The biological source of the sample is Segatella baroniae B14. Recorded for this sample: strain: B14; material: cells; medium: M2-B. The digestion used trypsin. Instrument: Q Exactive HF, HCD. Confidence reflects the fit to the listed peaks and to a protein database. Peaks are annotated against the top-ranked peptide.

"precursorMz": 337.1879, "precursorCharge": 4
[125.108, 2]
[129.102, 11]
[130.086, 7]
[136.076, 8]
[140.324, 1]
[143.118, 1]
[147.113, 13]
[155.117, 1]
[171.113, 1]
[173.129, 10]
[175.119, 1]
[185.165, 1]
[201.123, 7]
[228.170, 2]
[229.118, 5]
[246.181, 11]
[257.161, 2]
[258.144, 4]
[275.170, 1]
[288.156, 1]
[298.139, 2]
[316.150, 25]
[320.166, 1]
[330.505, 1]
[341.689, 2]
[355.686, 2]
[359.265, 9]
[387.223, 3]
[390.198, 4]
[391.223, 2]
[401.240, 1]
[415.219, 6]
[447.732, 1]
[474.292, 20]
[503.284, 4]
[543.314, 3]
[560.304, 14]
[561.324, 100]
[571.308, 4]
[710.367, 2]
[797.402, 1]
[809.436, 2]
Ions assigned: 147.113: y1 +K, 275.170: y2 +Q, 320.166: b5^2, 710.367: b6 +A, 355.686: b6^2, 809.436: b7 +V, 129.102: y1-H2O, 130.086: y1-NH3, 257.161: y2-H2O, 258.144: y2-NH3, 136.076: Imm-Y
Interpretation: LKMEHAVYVQK - very likely, 90%
Mods: none | Precursor error: +0.1 ppm | Backbone bonds with an ion: 5 of 10 | From protein: Small ribosomal subunit protein bS21 (rpsU, D8DU28) | Location: 47-57 | Order not shown by the fragments: L1-H5, Y8-V9